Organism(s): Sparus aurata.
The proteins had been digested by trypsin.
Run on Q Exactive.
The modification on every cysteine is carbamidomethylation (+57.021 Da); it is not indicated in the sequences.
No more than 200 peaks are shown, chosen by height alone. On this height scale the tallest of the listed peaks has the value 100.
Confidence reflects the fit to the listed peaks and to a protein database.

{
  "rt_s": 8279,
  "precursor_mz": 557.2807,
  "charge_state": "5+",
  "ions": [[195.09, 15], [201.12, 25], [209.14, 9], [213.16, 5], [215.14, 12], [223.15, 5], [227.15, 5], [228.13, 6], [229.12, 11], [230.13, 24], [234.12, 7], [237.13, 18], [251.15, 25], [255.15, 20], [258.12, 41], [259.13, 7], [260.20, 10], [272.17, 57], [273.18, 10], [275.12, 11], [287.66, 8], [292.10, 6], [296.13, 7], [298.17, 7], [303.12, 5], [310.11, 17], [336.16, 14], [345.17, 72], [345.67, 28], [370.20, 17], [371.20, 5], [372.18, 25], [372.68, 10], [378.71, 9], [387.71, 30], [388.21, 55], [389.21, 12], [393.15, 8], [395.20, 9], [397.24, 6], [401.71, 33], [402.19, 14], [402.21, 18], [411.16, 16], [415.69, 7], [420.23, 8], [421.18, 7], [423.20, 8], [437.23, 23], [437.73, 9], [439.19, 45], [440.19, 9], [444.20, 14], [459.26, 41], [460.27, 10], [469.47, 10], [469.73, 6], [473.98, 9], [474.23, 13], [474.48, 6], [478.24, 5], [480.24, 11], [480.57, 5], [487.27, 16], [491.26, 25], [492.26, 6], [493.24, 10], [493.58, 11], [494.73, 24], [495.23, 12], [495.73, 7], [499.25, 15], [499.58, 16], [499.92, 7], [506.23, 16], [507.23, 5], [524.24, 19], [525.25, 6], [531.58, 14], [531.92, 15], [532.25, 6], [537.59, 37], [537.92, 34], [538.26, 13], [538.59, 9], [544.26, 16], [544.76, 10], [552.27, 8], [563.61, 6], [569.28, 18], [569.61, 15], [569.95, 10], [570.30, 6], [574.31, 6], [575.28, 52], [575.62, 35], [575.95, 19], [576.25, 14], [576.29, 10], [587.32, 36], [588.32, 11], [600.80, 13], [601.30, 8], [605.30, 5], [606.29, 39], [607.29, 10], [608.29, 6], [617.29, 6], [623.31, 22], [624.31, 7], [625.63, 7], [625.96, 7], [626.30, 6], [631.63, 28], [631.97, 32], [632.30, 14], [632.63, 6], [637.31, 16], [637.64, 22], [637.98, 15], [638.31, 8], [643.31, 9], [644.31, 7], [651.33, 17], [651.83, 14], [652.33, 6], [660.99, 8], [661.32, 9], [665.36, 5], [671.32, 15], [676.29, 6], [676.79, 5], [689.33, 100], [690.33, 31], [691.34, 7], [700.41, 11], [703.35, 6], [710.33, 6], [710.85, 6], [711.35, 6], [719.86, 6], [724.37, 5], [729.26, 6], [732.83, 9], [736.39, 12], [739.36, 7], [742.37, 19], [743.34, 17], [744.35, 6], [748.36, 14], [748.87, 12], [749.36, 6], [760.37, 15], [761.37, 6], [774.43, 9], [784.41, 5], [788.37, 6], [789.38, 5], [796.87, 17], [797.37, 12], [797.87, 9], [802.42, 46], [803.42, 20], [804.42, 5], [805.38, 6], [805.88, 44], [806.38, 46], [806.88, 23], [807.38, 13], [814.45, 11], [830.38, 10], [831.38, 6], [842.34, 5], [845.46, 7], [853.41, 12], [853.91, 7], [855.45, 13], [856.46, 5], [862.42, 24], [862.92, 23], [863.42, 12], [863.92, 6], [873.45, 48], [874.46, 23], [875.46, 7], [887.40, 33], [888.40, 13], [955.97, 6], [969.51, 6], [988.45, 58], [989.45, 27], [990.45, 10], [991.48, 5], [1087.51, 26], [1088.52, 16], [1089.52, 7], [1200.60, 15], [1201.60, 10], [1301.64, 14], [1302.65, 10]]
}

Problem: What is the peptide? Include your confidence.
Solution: LHHVSDLAWIDGHTLVTGSHDACIK, near certain

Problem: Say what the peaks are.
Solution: 195.09: int(GH); 201.12: int(VT); 209.14: int(HV-CO); 213.16: int(LV); 215.14: int(TL); 223.15: a2+; 229.12: int(DL); 230.13: int(AW-CO); 237.13: int(HV); 251.15: b2+; 258.12: int(AW); 259.13: int(AW) isotope; 260.20: y2+; 275.12: int(HH); 287.66: b5++; 296.13: int(GHT); 310.11: int(DGH); 336.16: b6-H2O++; 345.17: b6++; 345.67: b6++ isotope; 370.20: b3-H2O+; 371.20: b3-H2O+ isotope; 372.18: y6++; 372.68: y6++ isotope; 388.21: b3+; 389.21: b3+ isotope; 401.71: b7++; 402.21: y3-H2O+; 411.16: int(DGHT); 415.69: y7++; 420.23: y3+; 423.20: int(IDGH); 437.23: b8++; 437.73: b8++ isotope; 439.19: int(HVSD); 440.19: int(HVSD) isotope; 444.20: y8++; 480.24: y13+++; 480.57: y13+++ isotope; 487.27: b4+; 491.26: y4+; 492.26: y4+ isotope; 494.73: y9++; 495.23: y9++ isotope; 495.73: y9++ 2nd isotope; 499.25: y14+++; 499.58: y14+++ isotope; 499.92: y14+++ 2nd isotope; 537.59: y15+++; 537.92: y15+++ isotope; 538.26: y15+++ 2nd isotope; 538.59: y15+++ 3rd isotope; 544.26: y10++; 544.76: y10++ isotope; 574.31: b5+; 575.28: y16+++; 575.62: y16+++ isotope; 575.95: y16+++ 2nd isotope; 576.29: y16+++ 3rd isotope; 600.80: y11++; 601.30: y11++ isotope; 606.29: y5+; 607.29: y5+ isotope; 637.31: y17+++; 637.64: y17+++ isotope; 637.98: y17+++ 2nd isotope; 638.31: y17+++ 3rd isotope; 651.33: y12++; 651.83: y12++ isotope; 652.33: y12++ 2nd isotope; 660.99: y18+++; 661.32: y18+++ isotope; 671.32: b6-H2O+; 689.33: b6+; 690.33: b6+ isotope; 691.34: b6+ 2nd isotope; 710.85: y13-H2O++; 711.35: y13-H2O++ isotope; 719.86: y13++; 739.36: y14-H2O++; 743.34: y6+; 748.36: y14++; 748.87: y14++ isotope; 749.36: y14++ 2nd isotope; 784.41: b7-H2O+; 796.87: y15-H2O++; 797.37: y15-H2O++ isotope; 797.87: y15-H2O++ 2nd isotope; 802.42: b7+; 803.42: b7+ isotope; 804.42: b7+ 2nd isotope; 805.88: y15++; 806.38: y15++ isotope; 806.88: y15++ 2nd isotope; 807.38: y15++ 3rd isotope; 830.38: y7+; 831.38: y7+ isotope; 845.46: a8+; 853.41: y16-H2O++; 853.91: y16-H2O++ isotope; 862.42: y16++; 862.92: y16++ isotope; 863.42: y16++ 2nd isotope; 863.92: y16++ 3rd isotope; 873.45: b8+; 874.46: b8+ isotope; 875.46: b8+ 2nd isotope; 887.40: y8+; 888.40: y8+ isotope; 988.45: y9+; 989.45: y9+ isotope; 990.45: y9+ 2nd isotope; 1087.51: y10+; 1088.52: y10+ isotope; 1089.52: y10+ 2nd isotope; 1200.60: y11+; 1201.60: y11+ isotope; 1301.64: y12+; 1302.65: y12+ isotope
Probably co-isolated: SPLVMDVLNIQGVQR (3+), giving 298.17: b3+; 397.24: b4+; 459.26: y4+; 587.32: y5+; 643.31: b6+; 700.41: y6+; 742.37: b7+; 814.45: y7+; 969.51: b9+